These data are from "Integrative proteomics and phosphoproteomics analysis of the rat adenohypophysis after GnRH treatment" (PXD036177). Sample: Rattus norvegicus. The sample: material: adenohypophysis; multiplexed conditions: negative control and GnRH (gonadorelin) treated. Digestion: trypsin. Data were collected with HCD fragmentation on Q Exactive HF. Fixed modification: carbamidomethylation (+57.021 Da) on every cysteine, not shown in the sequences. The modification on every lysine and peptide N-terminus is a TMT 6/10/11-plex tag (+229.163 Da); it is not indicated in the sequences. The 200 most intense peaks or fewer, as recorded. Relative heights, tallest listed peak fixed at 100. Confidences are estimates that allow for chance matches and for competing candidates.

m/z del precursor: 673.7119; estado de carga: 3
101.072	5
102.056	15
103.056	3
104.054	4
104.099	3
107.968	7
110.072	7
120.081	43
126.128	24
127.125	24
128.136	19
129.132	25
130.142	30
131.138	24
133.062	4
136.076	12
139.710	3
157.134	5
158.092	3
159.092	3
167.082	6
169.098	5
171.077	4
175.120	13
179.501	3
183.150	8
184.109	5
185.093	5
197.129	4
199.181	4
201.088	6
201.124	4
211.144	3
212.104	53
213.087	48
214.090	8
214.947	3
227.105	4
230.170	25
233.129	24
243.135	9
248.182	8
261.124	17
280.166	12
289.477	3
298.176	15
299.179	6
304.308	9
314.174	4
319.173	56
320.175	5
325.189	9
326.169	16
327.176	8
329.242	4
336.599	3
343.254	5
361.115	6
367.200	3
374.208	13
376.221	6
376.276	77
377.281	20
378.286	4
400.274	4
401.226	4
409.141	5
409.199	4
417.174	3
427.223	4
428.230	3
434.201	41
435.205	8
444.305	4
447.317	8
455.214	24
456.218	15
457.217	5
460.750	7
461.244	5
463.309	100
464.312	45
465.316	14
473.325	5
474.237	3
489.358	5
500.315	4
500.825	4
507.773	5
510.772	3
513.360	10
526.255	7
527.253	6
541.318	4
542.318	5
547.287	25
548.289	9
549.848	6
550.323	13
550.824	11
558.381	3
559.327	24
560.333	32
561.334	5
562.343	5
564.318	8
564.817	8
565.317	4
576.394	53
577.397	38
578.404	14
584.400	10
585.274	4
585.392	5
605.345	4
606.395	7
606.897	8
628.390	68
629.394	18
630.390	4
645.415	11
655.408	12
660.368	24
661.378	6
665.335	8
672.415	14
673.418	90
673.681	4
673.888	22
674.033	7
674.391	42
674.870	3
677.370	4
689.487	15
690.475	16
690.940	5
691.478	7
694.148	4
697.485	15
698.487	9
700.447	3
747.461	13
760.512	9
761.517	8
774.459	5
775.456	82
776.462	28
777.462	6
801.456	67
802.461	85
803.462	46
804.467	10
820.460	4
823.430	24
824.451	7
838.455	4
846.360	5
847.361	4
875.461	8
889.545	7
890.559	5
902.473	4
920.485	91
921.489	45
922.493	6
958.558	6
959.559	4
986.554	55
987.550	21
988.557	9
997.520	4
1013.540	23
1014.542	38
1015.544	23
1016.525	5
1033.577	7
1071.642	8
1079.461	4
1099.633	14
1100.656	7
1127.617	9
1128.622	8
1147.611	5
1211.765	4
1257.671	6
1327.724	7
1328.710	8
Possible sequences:
* LGLDFPNLPYLIDGSR, probability 0.99
Elemental formula: C91[13C]4H148N21[15N]O26; Share of listed intensity explained: 36%; Bond coverage: 14 of 15; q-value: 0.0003; Observed mass: 2018.114 Da
Annotated peaks:
  920.485 y8
  775.456 b5
  628.390 b4
  319.173 y3
  986.554 b7
  921.489 y8 M+1
  120.081 imm. F
  434.201 y4
  130.142 tag reporter
  776.462 b5 M+1
  129.132 tag reporter
  230.170 whole tag
  547.287 y5
  126.128 tag reporter
  127.125 tag reporter
  823.430 y7
  131.138 tag reporter
  660.368 y6
  987.550 b7 M+1
  128.136 tag reporter
  629.394 b4 M+1
  1099.633 b8
  747.461 a5
  175.120 y1
  374.208 int. LPY
  136.076 imm. Y
  513.360 b3
  548.289 y5 M+1
  325.189 int. PNL
  988.557 b7 M+2
  435.205 y4 M+1
  1071.642 a8
  460.750 y8++
  1033.577 y9
  777.462 b5 M+2
  958.558 a7
  922.493 y8 M+2
  343.254 b1
  320.175 y3 M+1
  1147.611 y10
  959.559 a7 M+1
  902.473 y8-H2O
  400.274 b2
  158.092 y1-NH3
  417.174 y4-NH3
Further peaks fit a co-eluting peptide: TIDIEPDIEALLSK, 3+, precursor 672.40. Ions: y1 376.276, b2 444.305, y2 463.309, b3 559.327, y3 576.394, b4 672.415, y5 760.512, b5 801.456, b7 1013.540